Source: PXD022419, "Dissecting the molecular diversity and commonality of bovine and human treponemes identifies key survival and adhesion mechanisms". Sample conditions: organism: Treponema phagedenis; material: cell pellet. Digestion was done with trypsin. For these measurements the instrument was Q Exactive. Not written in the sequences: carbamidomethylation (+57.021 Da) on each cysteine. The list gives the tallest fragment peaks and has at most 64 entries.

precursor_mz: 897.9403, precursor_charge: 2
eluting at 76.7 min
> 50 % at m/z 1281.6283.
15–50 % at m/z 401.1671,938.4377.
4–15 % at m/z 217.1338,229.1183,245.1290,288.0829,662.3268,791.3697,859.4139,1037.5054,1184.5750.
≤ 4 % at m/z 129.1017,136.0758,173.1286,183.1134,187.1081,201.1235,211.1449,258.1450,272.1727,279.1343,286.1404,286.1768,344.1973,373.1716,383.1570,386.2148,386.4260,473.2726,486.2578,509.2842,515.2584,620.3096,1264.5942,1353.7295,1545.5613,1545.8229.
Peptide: none found
Neutral mass: 1793.866 Da